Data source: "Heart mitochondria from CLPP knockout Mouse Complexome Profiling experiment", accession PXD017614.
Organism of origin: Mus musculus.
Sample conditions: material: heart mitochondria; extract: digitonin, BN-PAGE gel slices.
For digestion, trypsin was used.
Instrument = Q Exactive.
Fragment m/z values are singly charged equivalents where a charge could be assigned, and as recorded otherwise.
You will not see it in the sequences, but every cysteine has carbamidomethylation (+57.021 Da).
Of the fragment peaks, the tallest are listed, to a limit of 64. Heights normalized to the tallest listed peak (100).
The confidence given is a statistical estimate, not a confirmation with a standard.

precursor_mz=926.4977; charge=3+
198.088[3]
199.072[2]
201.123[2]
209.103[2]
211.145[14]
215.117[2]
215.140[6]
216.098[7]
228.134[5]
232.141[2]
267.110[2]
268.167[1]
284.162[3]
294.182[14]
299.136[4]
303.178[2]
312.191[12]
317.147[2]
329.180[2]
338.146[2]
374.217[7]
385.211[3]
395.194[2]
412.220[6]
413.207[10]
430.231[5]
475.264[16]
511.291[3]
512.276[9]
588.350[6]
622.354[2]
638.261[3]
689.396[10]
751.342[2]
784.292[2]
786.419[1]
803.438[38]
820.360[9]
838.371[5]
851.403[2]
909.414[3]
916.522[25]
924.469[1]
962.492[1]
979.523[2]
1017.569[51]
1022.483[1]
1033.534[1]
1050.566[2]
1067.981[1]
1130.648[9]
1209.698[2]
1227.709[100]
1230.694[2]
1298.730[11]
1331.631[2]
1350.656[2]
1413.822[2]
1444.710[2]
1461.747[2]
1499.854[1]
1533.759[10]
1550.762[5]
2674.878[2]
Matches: {"QSTLVIAEHANDSLAPITLNTITAAGR": 0.99}
Modified residues: none | Formula: C119H201N35O41 | Error: -0.2 ppm | Source protein: Electron transfer flavoprotein subunit alpha, mitochondrial (Etfa, Q99LC5) | Termini: one end was not made by the enzyme
Fragment ions: 232.141 y2+, 303.178 y3+, 374.217 y4+, 475.264 y5+, 588.350 y6+, 689.396 y7+, 803.438 y8+, 916.522 y9+, 1017.569 y10+, 1130.648 y11+, 1227.709 y12+, 1298.730 y13+, 216.098 b2+, 317.147 b3+, 430.231 b4+, 979.523 b9+, 1050.566 b10+, 215.117 y2-NH3+, 786.419 y8-NH3+, 1209.698 y12-H2O+, 198.088 b2-H2O+, 199.072 b2-NH3+, 299.136 b3-H2O+, 412.220 b4-H2O+, 413.207 b4-NH3+, 511.291 b5-H2O+, 512.276 b5-NH3+, 962.492 b9-NH3+, 1033.534 b10-NH3+, 1461.747 b14-H2O+, 1533.759 b15-NH3+, 201.123 int SL, 209.103 int HA, 211.145 int PI, 215.140 int TL, 228.134 int LN, 267.110 int EH, 294.182 int PIT-H2O, 312.191 int PIT, 329.180 int TLN, 338.146 int AEH